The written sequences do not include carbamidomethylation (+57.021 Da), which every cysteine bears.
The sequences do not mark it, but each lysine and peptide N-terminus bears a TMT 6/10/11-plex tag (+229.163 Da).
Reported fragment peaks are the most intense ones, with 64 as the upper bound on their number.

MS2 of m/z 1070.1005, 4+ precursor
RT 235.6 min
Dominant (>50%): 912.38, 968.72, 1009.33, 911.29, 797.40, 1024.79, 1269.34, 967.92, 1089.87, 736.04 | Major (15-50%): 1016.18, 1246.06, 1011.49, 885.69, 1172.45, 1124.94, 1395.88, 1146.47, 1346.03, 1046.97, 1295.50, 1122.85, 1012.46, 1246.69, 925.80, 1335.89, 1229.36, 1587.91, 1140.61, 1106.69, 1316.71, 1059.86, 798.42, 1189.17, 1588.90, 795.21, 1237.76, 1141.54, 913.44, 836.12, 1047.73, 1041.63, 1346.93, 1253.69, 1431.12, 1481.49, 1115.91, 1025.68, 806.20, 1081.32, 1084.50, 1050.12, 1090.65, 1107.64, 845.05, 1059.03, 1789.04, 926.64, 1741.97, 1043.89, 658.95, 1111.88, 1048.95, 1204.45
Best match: GSLGGFGGAGVGGITAVTVNQSLLNPLKLEVDPNIQAVR
How sure: 99%
Theoretical neutral mass: 4276.3949 Da
Explained intensity: 51%
Protein: Keratin, type II cytoskeletal 8 (Krt8, Q10758)
Species: Rattus norvegicus
Stretches of unproven order: G1-G12, G13-I14, A16-V17, Q21-S22, P26-L27, P33-R39
Annotation: b14^2 (658.95), y7 (797.40), y7 13C (798.42), y12^2 (806.20), b18^2 (845.05), b19-H2O^2 (885.69), y14^2 (911.29), y8 (912.38), y8 13C (913.44), y9 (1011.49), y9 13C (1012.46), y16^2 (1024.79), b22-H2O^2 (1050.12), b22^2 (1059.03), y17^2 (1081.32), b23-H2O^2 (1106.69), b23^2 or y30^3 (1115.91), y10 (1140.61), y10 13C (1141.54), b12 (1146.47), b24^2 (1172.45), y19^2 (1189.17), b25^2 (1229.36), y20^2 (1246.06), y11 (1253.69), y21^2 (1295.50), b14 (1316.71), y22^2 (1346.03), y24^2 (1431.12), y25^2 (1481.49), b17 (1587.91), b17 13C (1588.90)

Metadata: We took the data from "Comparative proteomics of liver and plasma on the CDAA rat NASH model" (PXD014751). This sample is of Rattus norvegicus origin. Protease for the digest: trypsin. The peptide ions were fragmented by CID; the mass spectrometer was Orbitrap Fusion Lumos. The fragment scans are low resolution (about ±0.5 m/z).